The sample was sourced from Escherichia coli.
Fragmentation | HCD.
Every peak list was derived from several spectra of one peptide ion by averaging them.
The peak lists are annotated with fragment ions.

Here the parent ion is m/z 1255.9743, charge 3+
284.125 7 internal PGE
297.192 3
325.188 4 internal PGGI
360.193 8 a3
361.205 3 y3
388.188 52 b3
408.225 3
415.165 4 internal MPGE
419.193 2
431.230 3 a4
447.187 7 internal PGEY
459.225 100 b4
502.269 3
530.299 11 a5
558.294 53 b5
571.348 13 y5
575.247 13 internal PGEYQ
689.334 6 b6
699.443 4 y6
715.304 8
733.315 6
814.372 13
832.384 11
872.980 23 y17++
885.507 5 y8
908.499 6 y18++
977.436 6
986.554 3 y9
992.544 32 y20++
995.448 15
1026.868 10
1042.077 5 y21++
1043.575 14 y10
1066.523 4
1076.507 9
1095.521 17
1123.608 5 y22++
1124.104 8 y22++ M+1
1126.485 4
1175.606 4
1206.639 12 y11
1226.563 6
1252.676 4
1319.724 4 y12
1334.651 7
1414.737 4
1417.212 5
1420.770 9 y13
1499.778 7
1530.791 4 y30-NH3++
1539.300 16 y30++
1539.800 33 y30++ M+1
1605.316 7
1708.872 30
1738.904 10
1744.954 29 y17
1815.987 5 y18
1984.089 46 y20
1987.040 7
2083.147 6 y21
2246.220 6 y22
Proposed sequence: Q[-17.0265]YIAVMPGEYQGTVYVPAAPGGITLYGTGEKPIDVK (near certain)
Mods: cyclisation to pyroglutamate on Q1 | Molecular formula: C174H265N39O52S | Intensity explained: 73% | Backbone bonds with an ion: 18 of 35 | Protein's organism: Escherichia coli | Residues whose order the peaks leave open: Q1-I3, P7-V14, P17-A18, P20-I23, G29-E30, P32-I33, D34-K36